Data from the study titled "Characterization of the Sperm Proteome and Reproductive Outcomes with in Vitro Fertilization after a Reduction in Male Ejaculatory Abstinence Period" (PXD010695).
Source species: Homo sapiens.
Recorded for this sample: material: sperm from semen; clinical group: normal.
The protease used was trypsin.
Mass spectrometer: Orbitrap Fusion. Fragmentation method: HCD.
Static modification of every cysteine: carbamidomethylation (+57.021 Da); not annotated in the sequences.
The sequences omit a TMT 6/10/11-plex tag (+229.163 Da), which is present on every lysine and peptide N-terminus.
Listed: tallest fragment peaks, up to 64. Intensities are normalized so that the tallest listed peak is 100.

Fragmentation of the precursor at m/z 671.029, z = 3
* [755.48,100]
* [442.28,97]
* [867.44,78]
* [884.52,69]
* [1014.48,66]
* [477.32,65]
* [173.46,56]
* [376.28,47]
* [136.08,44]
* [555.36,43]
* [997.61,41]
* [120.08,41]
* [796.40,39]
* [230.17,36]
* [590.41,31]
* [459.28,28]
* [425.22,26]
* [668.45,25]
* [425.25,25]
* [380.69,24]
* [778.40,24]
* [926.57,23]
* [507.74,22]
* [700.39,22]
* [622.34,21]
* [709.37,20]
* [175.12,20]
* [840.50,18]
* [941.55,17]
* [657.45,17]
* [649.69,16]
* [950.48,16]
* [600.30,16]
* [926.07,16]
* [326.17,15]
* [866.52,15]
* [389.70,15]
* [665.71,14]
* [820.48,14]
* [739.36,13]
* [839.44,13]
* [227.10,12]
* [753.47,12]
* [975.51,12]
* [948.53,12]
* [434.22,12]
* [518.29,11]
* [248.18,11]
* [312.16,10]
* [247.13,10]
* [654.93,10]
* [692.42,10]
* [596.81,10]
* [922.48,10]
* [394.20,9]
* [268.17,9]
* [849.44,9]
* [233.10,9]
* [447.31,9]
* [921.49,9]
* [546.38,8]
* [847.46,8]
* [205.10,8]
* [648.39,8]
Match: TQYSSAM(ox)LESLLPGIR, 0.99
PTMs: oxidation on M7
Share of listed intensity explained: 53%
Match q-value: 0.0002
Organism: Homo sapiens
Observed mass: 2010.065 Da
Peak identities: 755.48 is y7+ | 442.28 is y4+ | 867.44 is b6+ | 884.52 is y8+ | 1014.48 is b7+ | 136.08 is immonium Y | 555.36 is y5+ | 997.61 is y9+ | 796.40 is b5+ | 230.17 is cleaved tag | 459.28 is b2+ | 668.45 is y6+ | 425.25 is y4-NH3+ | 778.40 is b5-H2O+ | 622.34 is b3+ | 709.37 is b4+ | 175.12 is y1+ | 649.69 is precursor-CH4SO+++ | 950.48 is b7-CH4SO+ | 866.52 is y8-H2O+ | 268.17 is int. LPG | 849.44 is b6-H2O+